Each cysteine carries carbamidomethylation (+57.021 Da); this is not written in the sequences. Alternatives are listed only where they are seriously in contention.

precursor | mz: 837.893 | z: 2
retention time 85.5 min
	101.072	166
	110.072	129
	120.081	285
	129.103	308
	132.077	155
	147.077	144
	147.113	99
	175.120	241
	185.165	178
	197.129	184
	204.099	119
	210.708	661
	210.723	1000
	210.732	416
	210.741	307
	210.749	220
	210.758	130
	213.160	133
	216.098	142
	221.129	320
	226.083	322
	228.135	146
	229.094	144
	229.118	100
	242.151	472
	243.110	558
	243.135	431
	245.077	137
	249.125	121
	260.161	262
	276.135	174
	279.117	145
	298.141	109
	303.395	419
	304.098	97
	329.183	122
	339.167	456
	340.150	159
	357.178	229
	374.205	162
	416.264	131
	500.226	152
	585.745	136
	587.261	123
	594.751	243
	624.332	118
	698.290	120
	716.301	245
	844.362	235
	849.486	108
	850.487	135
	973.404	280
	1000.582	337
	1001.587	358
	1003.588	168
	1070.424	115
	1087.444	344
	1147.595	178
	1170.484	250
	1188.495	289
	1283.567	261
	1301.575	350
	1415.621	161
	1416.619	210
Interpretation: TFGGHSEQENTLNQL
Match probability: 99%
Modifications: none
Formula: C70H107N21O27
Share of listed intensity explained: 41%
From protein: AFG3 like matrix AAA peptidase subunit 2, isoform A (Afg3l2, Q8T4G5)
Protein positions: 440-454
Species: Drosophila melanogaster
Observed mass: 1673.771 Da
Cleavage: one end was not made by the enzyme
Residues whose order the peaks leave open: T1-F2, G3-H5, Q14-L15
Marked peaks: y2 = 260.161, y3 = 374.205, b2 = 249.125, b5 = 500.226, b6 = 587.261, b7 = 716.301, b8 = 844.362, b9 = 973.404, b10 = 1087.444, b11 = 1188.495, b11++ = 594.751, b12 = 1301.575, b13 = 1415.621, y2-H2O = 242.151, y2-NH3 = 243.135, y3-NH3 = 357.178, b7-H2O = 698.290, b10-NH3 = 1070.424, b11-H2O = 1170.484, b11-H2O++ = 585.745, b12-H2O = 1283.567, a2 = 221.129, int NTL = 329.183, immonium Q = 101.072, immonium H = 110.072, immonium F = 120.081, b13 isotope = 1416.619

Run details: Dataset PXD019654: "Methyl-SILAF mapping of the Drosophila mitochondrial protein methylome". Species: Drosophila melanogaster. Proteolysis was carried out with trypsin. MS2 fragmentation method: HCD.